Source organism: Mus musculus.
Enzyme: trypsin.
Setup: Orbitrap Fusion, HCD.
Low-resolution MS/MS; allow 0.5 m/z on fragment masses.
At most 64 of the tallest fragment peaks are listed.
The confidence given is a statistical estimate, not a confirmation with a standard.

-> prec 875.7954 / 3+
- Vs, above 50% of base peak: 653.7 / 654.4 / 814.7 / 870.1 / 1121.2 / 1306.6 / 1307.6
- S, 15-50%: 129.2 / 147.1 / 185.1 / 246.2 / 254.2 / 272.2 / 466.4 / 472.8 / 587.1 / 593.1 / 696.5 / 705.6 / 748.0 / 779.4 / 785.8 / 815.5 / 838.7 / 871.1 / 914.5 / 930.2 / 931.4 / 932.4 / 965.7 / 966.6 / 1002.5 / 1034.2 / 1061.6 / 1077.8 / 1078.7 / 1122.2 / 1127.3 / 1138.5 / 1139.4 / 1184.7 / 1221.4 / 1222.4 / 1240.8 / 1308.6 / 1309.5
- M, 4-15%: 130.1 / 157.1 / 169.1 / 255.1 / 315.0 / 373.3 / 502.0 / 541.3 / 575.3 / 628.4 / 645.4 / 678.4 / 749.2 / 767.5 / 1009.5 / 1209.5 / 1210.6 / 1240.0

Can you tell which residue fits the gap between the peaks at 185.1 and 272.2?
The gap comes to 87.1. The residue that fits is serine (S), residue mass 87.0.

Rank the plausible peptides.
LASLSSHAAELEEDLDTARKDLIK 0.99

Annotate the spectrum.
y(1)-H2O at 129.2, y(1) at 147.1, a(2) at 157.1, b(2) at 185.1, b(3)-H2O at 254.2, b(3) at 272.2, y(3) at 373.3, y(10)++ at 587.1, b(7)-H2O at 678.4, b(7) at 696.5, y(20)+++ at 748.0, b(8) at 767.5, y(21)+++ at 785.8, y(22)+++ at 814.7, prec-H2O+++ at 870.1, y(16)++ at 930.2, y(17)++ at 965.7, y(18)++ at 1034.2, y(19)++ at 1077.8, y(20)++ at 1121.2, b(21)++ at 1127.3, b(12) at 1209.5, b(12) iso1 at 1210.6, y(22)++ at 1221.4, b(23)++ at 1240.0

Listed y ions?
y1, y3, y10, y16, y17, y18, y19, y20, y21 and y22.

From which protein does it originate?
Liprin-alpha 1 (Ppfia1, B8QI33), residues 272 to 295.